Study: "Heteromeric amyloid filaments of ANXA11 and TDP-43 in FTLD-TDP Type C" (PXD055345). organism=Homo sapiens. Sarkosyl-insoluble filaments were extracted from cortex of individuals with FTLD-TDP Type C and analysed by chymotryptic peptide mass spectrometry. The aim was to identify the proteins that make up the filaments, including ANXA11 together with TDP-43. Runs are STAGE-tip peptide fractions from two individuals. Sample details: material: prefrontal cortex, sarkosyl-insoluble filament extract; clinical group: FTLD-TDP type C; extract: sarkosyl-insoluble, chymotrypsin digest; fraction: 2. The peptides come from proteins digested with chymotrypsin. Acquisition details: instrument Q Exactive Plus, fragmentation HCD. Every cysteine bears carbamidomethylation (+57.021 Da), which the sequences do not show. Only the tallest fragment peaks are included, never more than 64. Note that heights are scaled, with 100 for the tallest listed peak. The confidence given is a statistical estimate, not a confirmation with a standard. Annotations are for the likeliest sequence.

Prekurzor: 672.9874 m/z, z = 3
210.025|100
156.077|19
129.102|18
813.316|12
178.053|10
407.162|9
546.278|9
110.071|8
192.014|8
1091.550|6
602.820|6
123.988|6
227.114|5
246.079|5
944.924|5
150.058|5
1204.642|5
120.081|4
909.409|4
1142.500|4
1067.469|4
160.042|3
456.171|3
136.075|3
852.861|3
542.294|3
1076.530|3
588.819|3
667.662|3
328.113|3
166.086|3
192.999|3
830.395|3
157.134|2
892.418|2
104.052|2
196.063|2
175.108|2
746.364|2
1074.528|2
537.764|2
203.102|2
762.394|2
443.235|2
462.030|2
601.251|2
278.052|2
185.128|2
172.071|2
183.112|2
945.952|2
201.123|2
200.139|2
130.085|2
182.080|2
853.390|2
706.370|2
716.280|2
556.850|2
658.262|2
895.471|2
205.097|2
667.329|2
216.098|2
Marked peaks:
156.077,y1 +H
227.114,y2 +A
813.316,y7
407.162,y7^2+
852.861,y15^2+
909.409,y16^2+ +L
944.924,y17^2+ +A
200.139,b2 +KA
1091.550,b10
546.278,b10^2+
1204.642,b11 +I
602.820,b11^2+
830.395,b15^2+
183.112,b2-17
1074.528,b10-17
537.764,b10-17^2+
328.113,PDD internal
456.171,PDDQ internal
104.052,Imm-M
110.071,Imm-H
120.081,Imm-F
Rank 1: KALSDRFSGEIPDDQMAH (high)
PTMs: none
Formula: C85H133N25O30S
Mass error: +1.6 ppm
Explained intensity: 33%
Bond coverage: 8 of 17
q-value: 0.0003
Protein: Zinc finger FYVE domain-containing protein 1 (ZFYVE1, Q9HBF4)
Protein's organism: Homo sapiens
Observed mass: 2015.940 Da
Specificity: one end was not made by the enzyme
Stretches of unproven order: S4-E10, P12-Q15